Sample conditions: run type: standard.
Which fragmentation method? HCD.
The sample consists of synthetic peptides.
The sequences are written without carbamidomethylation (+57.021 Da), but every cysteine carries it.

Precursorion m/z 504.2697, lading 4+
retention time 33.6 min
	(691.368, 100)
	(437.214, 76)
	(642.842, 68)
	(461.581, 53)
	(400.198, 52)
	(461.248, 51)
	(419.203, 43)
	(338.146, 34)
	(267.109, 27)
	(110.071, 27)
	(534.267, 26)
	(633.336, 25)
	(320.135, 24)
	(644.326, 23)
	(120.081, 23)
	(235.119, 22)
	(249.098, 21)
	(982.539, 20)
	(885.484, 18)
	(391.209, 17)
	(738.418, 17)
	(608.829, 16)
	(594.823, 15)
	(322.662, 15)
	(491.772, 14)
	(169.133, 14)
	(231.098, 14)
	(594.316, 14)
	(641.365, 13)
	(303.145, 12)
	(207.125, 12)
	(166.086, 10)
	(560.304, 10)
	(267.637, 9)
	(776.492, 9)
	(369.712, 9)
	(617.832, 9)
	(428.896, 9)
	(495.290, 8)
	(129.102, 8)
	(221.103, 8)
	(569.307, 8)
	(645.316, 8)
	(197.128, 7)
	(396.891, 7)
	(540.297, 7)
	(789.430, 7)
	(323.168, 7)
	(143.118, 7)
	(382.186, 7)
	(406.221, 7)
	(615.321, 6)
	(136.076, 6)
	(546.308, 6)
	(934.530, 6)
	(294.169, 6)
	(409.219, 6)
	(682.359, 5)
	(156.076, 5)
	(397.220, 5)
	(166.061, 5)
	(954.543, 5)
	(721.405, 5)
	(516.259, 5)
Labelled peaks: y1 (166.09), y2 (303.15), y3 (400.20), y5 (644.33), y5^2 (322.66), y9^2 (594.32), y10^2 (642.84), y10^3 (428.90), y11^2 (691.37), y11^3 (461.25), y13^2 (789.43), b2 (267.11), b3 (338.15), b4 (437.21), b5 (534.27), b5^2 (267.64), b6 (633.34), y3-H2O (382.19), b2-H2O (249.10), b3-H2O (320.14), b4-H2O (419.20), b5-H2O (516.26), b6-H2O (615.32), b11-NH3^2 (608.83), a4 (409.22), internal-VP-CO (169.13), internal-VP (197.13), internal-PH-CO (207.13), internal-PH (235.12), internal-HR (294.17), internal-PHRLH (641.37), internal-PPHRLH (738.42), imm. H (110.07), imm. F (120.08), y11^3 isotope (461.58)
Candidate: EHAVPVPPHRLHPFPHF, 99%
Modified residues: none | Theoretical neutral mass: 2013.0486 Da | Error: +0.6 ppm | Bond coverage: 11 of 16